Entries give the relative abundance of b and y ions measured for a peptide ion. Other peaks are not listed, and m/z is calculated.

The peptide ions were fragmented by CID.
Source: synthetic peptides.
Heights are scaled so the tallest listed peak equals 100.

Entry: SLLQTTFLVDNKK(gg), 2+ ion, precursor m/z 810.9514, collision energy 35
261.156,4 (y1)
314.207,9 (b3)
389.251,11 (y2)
415.740,3 (y6(2+))
442.266,9 (b4)
489.274,4 (y7(2+))
503.294,37 (y3)
539.798,4 (y8(2+))
543.314,11 (b5)
590.322,7 (y9(2+))
618.321,100 (y4)
644.361,9 (b6)
654.351,17 (y10(2+))
680.877,9 (b12(2+))
710.893,60 (y11(2+))
717.389,66 (y5)
767.435,40 (y12(2+))
791.430,25 (b7)
830.473,47 (y6)
904.514,11 (b8)
977.541,51 (y7)
1003.582,24 (b9)
1078.589,38 (y8)
1118.609,8 (b10)
1179.637,40 (y9)
1232.652,3 (b11)
1307.695,11 (y10)
1360.747,4 (b12)
1420.779,3 (y11)

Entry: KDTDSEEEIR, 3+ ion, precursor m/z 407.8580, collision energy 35
173.092,1 (b3(2+))
175.119,36 (y1)
209.126,5 (y3(2+))
230.606,6 (b4(2+))
244.129,2 (b2)
274.122,42 (b5(2+))
288.203,34 (y2)
338.643,45 (b6(2+))
345.177,5 (b3)
381.685,7 (y6(2+))
417.246,72 (y3)
439.199,2 (y7(2+))
460.204,34 (b4)
467.685,29 (b8(2+))
489.722,4 (y8(2+))
524.227,14 (b9(2+))
546.288,100 (y4)
547.236,52 (b5)
675.331,5 (y5)
676.278,35 (b6)
805.321,4 (b7)
934.364,1 (b8)

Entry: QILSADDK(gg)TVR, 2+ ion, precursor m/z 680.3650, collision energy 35
242.150,18 (b2)
274.187,14 (y2)
355.234,22 (b3)
375.235,30 (y3)
424.217,8 (y6(2+))
442.266,9 (b4)
459.736,12 (y7(2+))
503.252,85 (y8(2+))
513.303,9 (b5)
543.775,4 (b9(2+))
559.794,87 (y9(2+))
593.309,3 (b10(2+))
616.336,23 (y10(2+))
617.373,47 (y4)
628.330,15 (b6)
732.400,54 (y5)
743.357,12 (b7)
847.427,77 (y6)
918.464,66 (y7)
985.495,12 (b8)
1005.496,100 (y8)
1086.543,3 (b9)
1118.580,93 (y9)
1185.611,12 (b10)